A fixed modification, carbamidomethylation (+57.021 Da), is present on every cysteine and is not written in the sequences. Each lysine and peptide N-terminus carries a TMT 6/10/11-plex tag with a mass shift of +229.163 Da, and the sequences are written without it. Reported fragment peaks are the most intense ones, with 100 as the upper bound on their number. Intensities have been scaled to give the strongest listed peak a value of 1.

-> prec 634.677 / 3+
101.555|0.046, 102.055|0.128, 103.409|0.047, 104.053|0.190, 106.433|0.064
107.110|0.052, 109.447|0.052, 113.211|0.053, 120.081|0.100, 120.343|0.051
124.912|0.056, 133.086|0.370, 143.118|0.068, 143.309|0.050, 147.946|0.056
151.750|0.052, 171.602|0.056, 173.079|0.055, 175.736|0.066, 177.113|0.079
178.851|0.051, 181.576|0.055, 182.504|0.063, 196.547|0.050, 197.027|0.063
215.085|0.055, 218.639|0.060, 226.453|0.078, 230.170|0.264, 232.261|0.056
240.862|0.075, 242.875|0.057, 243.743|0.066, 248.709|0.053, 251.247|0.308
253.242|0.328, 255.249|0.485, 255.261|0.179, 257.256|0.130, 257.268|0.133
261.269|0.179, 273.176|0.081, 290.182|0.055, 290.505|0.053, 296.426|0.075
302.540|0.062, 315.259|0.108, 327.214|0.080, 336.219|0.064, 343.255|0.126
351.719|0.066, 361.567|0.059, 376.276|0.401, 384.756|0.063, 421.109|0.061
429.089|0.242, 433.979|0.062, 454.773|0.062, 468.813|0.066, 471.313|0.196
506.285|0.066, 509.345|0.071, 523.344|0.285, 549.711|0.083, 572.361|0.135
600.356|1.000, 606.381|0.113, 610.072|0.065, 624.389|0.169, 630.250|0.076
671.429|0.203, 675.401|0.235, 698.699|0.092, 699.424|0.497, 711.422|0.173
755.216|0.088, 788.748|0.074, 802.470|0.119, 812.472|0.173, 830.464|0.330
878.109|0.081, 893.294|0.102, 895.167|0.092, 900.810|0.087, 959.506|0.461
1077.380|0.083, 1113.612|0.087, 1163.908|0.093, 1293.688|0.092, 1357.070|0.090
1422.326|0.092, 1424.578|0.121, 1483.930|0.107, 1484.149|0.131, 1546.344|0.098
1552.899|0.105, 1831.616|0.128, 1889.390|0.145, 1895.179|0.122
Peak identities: 376.276 is y1, 523.344 is y2, 624.389 is y3, 711.422 is y4, 812.472 is y5, 343.255 is b1, 471.313 is b2, 600.356 is b3, 699.424 is b4, 830.464 is b5, 959.506 is b6, 606.381 is y3-H2O, 315.259 is a1, 572.361 is a3, 671.429 is a4, 802.470 is a5, 102.055 is Imm-E, 104.053 is Imm-M, 120.081 is Imm-F, 230.170 is whole tag
Likeliest peptide: IQEVMEMTSTFK
Estimated confidence: very strong
Modifications: only the fixed ones
Calculated mass: 1901.0044 Da
Bonds covered: 11 of 11
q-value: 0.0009
Protein match: long-chain-fatty-acid--CoA ligase (A0A3Q2E6S1)
Residues: 572-583
Taxon: Cyprinodon variegatus
Precursor neutral mass: 1901.009 Da
Order not fixed by the main ion series: none

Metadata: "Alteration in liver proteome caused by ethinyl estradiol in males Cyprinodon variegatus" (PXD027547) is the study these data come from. The material is from Cyprinodon variegatus. Experimental condition: run type: fraction series; material: liver; sex: male; TMT mix: 5 ethinyl estradiol 100 ng/L pools and 5 solvent control (DMSO) pools; time: 7 days exposure. The proteins underwent trypsin digestion. Mass spectrometer: LTQ Orbitrap Elite.